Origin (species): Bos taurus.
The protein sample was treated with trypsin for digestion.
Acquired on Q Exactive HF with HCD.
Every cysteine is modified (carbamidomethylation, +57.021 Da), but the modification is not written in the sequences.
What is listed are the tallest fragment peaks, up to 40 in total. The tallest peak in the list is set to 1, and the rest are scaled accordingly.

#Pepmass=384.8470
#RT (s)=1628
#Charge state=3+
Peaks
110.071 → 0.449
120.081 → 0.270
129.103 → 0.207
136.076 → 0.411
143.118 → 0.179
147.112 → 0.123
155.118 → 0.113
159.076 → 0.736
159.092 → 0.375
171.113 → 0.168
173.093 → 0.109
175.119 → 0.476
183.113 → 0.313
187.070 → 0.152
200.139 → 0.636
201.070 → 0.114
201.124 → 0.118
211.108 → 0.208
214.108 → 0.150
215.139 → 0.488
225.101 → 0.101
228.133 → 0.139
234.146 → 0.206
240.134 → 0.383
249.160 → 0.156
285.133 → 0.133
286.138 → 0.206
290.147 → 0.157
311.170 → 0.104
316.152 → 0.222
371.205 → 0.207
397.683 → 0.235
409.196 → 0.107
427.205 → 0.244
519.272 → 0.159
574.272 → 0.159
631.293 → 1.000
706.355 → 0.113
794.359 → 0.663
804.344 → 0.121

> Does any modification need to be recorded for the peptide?
None to report.

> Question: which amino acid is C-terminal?
R, that is, arginine.

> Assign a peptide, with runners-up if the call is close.
MNLYGFHDR (0.99)

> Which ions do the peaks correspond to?
imm(H): 110.071
imm(F): 120.081
imm(Y): 136.076
y1: 175.119
int NL-28: 200.139
y3^2: 214.108
int NL: 228.133
int FH: 285.133
y2: 290.147
y5^2: 316.152
y6^2: 397.683
y3-18: 409.196
y3: 427.205
y4: 574.272
y5: 631.293
y6: 794.359

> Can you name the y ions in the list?
y1, y2, y3, y4, y5 and y6.

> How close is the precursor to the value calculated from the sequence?
A theoretical m/z of 384.8467 puts the error at +0.8 ppm.

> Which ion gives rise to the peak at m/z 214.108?
m/z 214.108, ion y3^2, the last 3 residues (HDR), charge 2+.

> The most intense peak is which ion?
It is y5 at m/z 631.293: the last 5 residues (GFHDR), charge 1+.